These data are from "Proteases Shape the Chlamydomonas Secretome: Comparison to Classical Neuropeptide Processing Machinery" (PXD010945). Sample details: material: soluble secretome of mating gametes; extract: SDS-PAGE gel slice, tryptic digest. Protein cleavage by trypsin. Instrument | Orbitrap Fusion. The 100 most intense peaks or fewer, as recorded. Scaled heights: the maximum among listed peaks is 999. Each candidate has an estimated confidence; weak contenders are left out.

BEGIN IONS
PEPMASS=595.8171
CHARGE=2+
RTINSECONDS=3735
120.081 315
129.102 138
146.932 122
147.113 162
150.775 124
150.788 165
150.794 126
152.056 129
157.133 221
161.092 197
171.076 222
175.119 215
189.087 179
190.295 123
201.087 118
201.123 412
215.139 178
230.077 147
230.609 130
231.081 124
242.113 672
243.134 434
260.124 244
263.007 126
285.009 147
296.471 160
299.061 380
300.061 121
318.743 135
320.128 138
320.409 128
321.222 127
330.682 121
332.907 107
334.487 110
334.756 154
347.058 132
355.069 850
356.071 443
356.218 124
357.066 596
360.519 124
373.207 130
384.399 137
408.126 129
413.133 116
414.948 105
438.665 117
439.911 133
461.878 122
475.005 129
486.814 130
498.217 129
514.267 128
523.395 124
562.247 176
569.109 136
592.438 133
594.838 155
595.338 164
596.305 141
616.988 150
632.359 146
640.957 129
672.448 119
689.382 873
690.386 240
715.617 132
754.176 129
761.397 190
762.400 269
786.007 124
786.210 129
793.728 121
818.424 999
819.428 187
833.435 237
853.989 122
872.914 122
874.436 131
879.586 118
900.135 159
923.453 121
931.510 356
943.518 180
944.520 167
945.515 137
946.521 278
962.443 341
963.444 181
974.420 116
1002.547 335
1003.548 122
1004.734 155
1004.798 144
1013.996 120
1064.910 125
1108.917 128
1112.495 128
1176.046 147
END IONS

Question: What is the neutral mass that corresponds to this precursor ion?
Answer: Take the m/z, subtract 1.00728, multiply what remains by 2, and you get 1189.620 Da.

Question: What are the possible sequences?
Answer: TSALEGEVSGLK, probability 0.99

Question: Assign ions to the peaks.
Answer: 129.10 (y1-H2O), 147.11 (y1), 161.09 (a2), 171.08 (b2-H2O), 189.09 (b2), 242.11 (b3-H2O), 260.12 (b3), 373.21 (b4), 632.36 (y6), 689.38 (y7), 690.39 (y7 13C), 818.42 (y8), 819.43 (y8 13C), 931.51 (y9), 1002.55 (y10), 1003.55 (y10 13C)

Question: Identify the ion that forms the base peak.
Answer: The peak at m/z 818.424 is assigned to y8, which represents the last 8 residues (EGEVSGLK), charge 1+.

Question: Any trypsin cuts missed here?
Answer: Missed cleavages: none.